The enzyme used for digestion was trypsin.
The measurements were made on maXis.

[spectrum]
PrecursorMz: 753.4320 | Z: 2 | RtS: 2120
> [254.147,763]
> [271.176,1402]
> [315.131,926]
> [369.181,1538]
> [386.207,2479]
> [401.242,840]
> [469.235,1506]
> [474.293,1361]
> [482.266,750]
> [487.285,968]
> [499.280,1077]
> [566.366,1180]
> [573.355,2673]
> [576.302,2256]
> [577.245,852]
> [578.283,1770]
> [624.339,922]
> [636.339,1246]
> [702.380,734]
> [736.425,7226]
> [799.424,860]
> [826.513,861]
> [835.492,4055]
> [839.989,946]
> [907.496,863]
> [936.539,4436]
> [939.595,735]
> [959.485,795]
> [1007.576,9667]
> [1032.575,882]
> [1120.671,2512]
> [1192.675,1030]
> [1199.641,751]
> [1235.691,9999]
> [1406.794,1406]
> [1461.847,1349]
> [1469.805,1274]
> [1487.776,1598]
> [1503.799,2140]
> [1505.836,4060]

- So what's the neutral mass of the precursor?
  Take the m/z, subtract 1.00728, multiply what remains by 2, and you get 1504.849 Da.

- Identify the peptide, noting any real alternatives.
  VK[Carbamyl]DLATVYVDVLK
Confidence: 90%

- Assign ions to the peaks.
  474.293 = y4; 573.355 = y5; 736.425 = y6; 835.492 = y7; 936.539 = y8; 1007.576 = y9; 1120.671 = y10; 1235.691 = y11; 1406.794 = y12; 271.176 = b2; 386.207 = b3; 499.280 = b4; 1032.575 = b9; 254.147 = b2-NH3; 369.181 = b3-NH3; 482.266 = b4-NH3

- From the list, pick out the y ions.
  y4, y5, y6, y7, y8, y9, y10, y11 and y12.

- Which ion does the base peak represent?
  Peak m/z 1235.691 -> y11: the last 11 residues (DLATVYVDVLK), charge 1+.

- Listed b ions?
  b2, b3, b4 and b9.

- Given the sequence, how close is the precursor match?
  theoretical_mz=753.4323; error=-0.4 ppm.